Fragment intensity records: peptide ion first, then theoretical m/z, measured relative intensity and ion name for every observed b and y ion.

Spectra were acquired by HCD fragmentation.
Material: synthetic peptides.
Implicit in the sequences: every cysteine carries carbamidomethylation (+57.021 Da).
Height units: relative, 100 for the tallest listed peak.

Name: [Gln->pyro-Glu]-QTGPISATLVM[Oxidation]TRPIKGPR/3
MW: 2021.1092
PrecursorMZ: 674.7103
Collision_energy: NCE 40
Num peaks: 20
175.1190 31 y1
213.0870 8 b2
270.1085 2 b3
272.1717 10 y2
329.1932 22 y3
367.1612 60 b4
412.2667 18 y7(2+)
457.2881 10 y4
462.7905 25 y8(2+)
480.2453 17 b5
536.3082 7 y9(2+)
567.2773 15 b6
570.3722 3 y5
585.8424 13 y10(2+)
642.3845 13 y11(2+)
667.4250 61 y6
692.9083 33 y12(2+)
728.4269 43 y13(2+)
771.9429 100 y14(2+)
828.4849 10 y15(2+)

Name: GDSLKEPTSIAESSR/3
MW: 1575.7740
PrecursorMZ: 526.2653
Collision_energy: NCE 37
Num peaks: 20
173.0557 6 b2
175.1190 8 y1
260.0877 6 b3
262.1510 4 y2
349.1830 30 y3
373.1718 3 b4
478.2256 41 y4
501.2667 3 b5
549.2627 100 y5
602.8120 1 y11(2+)
630.3093 17 b6
662.3468 13 y6
727.3621 2 b7
749.3788 17 y7
828.4098 2 b8
850.4265 2 y8
915.4418 12 b9
947.4792 8 y9
1028.5259 1 b10
1076.5219 2 y10

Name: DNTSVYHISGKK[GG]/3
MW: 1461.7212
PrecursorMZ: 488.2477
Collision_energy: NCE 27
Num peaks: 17
230.0771 36 b2
261.1557 12 y1
323.6978 2 y5(2+)
331.1248 6 b3
389.2507 3 y2
392.2272 28 y6(2+)
446.2722 10 y3
473.7589 43 y7(2+)
523.2931 40 y8(2+)
533.3042 46 y4
566.8091 87 y9(2+)
617.3329 100 y10(2+)
646.3882 32 y5
674.3544 4 y11(2+)
783.4471 15 y6
946.5105 6 y7
1045.5789 1 y8

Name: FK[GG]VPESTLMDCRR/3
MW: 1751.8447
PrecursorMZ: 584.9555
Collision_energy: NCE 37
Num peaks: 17
175.1190 12 y1
246.1290 8 y3(2+)
369.1627 1 y5(2+)
390.2136 7 b2
425.7047 1 y6(2+)
476.2286 1 y7(2+)
489.2820 10 b3
491.2507 13 y3
519.7446 15 y8(2+)
584.2659 6 y9(2+)
606.2776 3 y4
632.7923 100 y10(2+)
682.3265 42 y11(2+)
737.3181 2 y5
803.3954 6 y12(2+)
1038.4819 1 y8
1264.5773 1 y10

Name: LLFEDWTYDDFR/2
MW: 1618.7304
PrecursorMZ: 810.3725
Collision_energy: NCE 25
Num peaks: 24
175.1190 6 y1
227.1754 100 b2
322.1874 41 y2
374.2438 25 b3
437.2143 13 y3
503.2864 15 b4
552.2413 22 y4
559.2329 1 y8(2+)
618.3134 19 b5
623.7542 3 y9(2+)
697.2884 54 y10(2+)
715.3046 52 y5
753.8304 10 y11(2+)
804.3926 11 b6
816.3522 87 y6
905.4404 5 b7
1002.4316 63 y7
1068.5037 1 b8
1117.4585 83 y8
1183.5306 2 b9
1246.5011 64 y9
1298.5576 3 b10
1393.5696 89 y10
1506.6536 5 y11

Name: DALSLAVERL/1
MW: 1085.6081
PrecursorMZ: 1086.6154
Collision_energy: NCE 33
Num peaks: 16
187.0713 5 b2
288.2030 42 y2
300.1554 19 b3
387.1874 27 b4
417.2456 5 y3
500.2715 15 b5
516.3140 5 y4
571.3086 33 b6
587.3511 8 y5
670.3770 7 b7
700.4352 5 y6
787.4672 5 y7
799.4196 2 b8
900.5513 3 y8
955.5208 19 b9
971.5884 100 y9

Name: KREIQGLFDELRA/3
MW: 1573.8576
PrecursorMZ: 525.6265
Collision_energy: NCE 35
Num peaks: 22
246.1561 6 y2
264.1686 5 b4(2+)
285.2033 3 b2
302.1585 2 y5(2+)
328.1979 5 b5(2+)
356.7086 12 b6(2+)
359.2401 39 y3
375.6927 13 y6(2+)
413.2507 23 b7(2+)
414.2459 7 b3
486.7849 4 b8(2+)
488.2827 49 y4
527.3300 7 b4
603.3097 90 y5
608.8196 2 b10(2+)
655.3886 12 b5
712.4100 29 b6
723.8886 2 y12(2+)
750.3781 100 y6
825.4941 17 b7
863.4622 7 y7
920.4836 19 y8

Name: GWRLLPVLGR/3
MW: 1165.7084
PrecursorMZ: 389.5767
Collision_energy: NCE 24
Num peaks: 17
173.1159 2 y3(2+)
175.1190 6 y1
232.1404 15 y2
244.1080 2 b2
257.1502 3 b4(2+)
271.1765 55 y5(2+)
313.6923 6 b5(2+)
345.2245 68 y3
362.2187 33 b6(2+)
400.2092 11 b3
411.7529 3 b7(2+)
444.2929 29 y4
462.3111 3 y8(2+)
513.2932 23 b4
541.3456 100 y5
626.3773 49 b5
822.4985 7 b7

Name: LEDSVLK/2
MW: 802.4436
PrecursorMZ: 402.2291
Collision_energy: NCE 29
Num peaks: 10
147.1128 21 y1
243.1339 18 b2
260.1969 43 y2
358.1609 4 b3
359.2653 6 y3
445.1929 3 b4
446.2973 21 y4
544.2613 4 b5
561.3243 77 y5
690.3668 100 y6

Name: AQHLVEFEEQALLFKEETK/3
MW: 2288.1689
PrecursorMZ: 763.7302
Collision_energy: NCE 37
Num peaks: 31
147.1128 25 y1
200.1030 13 b2
248.1605 38 y2
337.1619 100 b3
377.2031 13 y3
391.2082 4 y6(2+)
413.2163 4 b7(2+)
447.7502 5 y7(2+)
450.2459 63 b4
477.7376 9 b8(2+)
504.2922 5 y8(2+)
506.2457 47 y4
542.2589 11 b9(2+)
549.3143 46 b5
606.2882 4 b10(2+)
634.3406 42 y5
641.8068 3 b11(2+)
678.3569 51 b6
781.4091 66 y6
806.4169 3 y13(2+)
825.4254 38 b7
894.4931 47 y7
954.4680 38 b8
1007.5771 27 y8
1078.6143 23 y9
1083.5105 24 b9
1206.6729 5 y10
1211.5691 7 b10
1282.6062 6 b11
1335.7155 4 y11
1464.7581 3 y12

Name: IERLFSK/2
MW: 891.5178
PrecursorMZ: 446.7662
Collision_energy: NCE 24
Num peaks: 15
147.1128 75 y1
234.1448 65 y2
243.1339 16 b2
325.7029 25 y5(2+)
330.1974 3 b5(2+)
373.7134 7 b6(2+)
381.2133 13 y3
390.2242 13 y6(2+)
399.2350 17 b3
494.2973 8 y4
512.3191 18 b4
650.3984 28 y5
659.3875 89 b5
746.4196 100 b6
779.4410 45 y6

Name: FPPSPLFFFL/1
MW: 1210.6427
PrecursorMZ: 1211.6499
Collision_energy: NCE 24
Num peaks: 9
245.1284 7 b2
429.2133 6 b4
639.3501 32 b6
783.4440 76 y6
786.4185 64 b7
933.4869 100 b8
967.5287 67 y8
1064.5815 67 y9
1080.5553 89 b9